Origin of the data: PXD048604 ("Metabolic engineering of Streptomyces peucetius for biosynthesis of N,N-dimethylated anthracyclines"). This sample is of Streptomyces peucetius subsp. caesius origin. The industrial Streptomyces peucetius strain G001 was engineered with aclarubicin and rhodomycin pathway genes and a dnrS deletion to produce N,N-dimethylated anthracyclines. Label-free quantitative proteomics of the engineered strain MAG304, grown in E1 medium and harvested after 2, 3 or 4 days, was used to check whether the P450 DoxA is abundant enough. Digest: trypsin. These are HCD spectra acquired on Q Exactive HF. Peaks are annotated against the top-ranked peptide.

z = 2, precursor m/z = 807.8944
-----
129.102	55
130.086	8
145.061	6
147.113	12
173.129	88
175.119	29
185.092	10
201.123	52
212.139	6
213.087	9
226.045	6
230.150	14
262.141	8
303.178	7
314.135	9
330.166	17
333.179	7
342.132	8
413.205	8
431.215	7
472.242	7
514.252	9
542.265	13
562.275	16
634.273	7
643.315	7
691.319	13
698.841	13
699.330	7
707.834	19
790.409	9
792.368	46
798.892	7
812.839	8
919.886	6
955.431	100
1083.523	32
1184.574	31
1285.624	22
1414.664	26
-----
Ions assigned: y1 (175.119), y2 (303.178), y4 (562.275), y5 (691.319), y6 (792.368), y7 (955.431), y8 (1083.523), y8^2 (542.265), y9 (1184.574), y10 (1285.624), y10^2 (643.315), y11 (1414.664), y11^2 (707.834), b2 (201.123), b3 (330.166), b4 (431.215), b4-H2O (413.205), b5-H2O (514.252), a2 (173.129), precursor-H2O^2 (798.892), internal TK-H2O (212.139), internal TK (230.150)
Leading candidate: TVETTKYTEC(cam)VQR
Certainty: 99%
Precursor mass error: +1.4 ppm; Neutral mass: 1613.774 Da